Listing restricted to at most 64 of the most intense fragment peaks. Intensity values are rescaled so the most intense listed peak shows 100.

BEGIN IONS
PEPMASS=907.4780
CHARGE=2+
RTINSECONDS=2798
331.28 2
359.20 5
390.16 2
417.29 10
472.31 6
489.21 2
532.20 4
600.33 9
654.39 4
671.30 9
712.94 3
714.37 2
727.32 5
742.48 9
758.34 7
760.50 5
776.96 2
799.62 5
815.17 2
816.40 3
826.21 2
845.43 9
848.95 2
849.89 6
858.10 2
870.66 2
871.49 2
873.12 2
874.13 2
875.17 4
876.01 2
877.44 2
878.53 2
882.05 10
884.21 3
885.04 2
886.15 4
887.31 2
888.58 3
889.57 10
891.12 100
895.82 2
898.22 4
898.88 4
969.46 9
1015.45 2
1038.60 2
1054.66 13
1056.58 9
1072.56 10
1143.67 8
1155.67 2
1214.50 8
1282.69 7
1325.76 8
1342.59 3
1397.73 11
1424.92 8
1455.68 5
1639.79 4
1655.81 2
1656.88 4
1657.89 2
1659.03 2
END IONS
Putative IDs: {"(+229.16)-ELQAAGK(+42.01)SPEDLER": "very strong, 99%"}
Modified residues: a TMT 6/10/11-plex tag on the N-terminus and acetylation on K7
Molecular formula: C74[13C]4H129N20[15N]O28
Error: -0.3 ppm
Explained intensity: 41%
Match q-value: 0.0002
Precursor neutral mass: 1812.941 Da
Annotated peaks:
417.29  y3
532.20  y4
758.34  y6
845.43  y7
1072.56  y9
1143.67  y10
1214.50  y11
1342.59  y12
1455.68  y13
359.20  b1
472.31  b2
600.33  b3
671.30  b4
742.48  b5
799.62  b6
969.46  b7
1056.58  b8
1282.69  b10
1397.73  b11
1639.79  b13
1325.76  y12-17
654.39  b4-17
1038.60  b8-18
331.28  a1

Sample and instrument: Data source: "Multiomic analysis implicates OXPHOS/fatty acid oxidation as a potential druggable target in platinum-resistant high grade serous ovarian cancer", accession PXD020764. The analysed material came from Homo sapiens. Sample conditions: material: cells; health: high grade serous ovarian cancer; extract: acetyl-lysine peptide enrichment (acetylome); multiplexed conditions: cell line pairs (platinum-sensitive and resistant), carboplatin 8 h, 24 h or vehicle, plus bridge channel. Proteins were proteolysed with trypsin. Instrument = Orbitrap Fusion; fragmentation = CID. Fragment masses are of low resolution, good to about 0.5 m/z.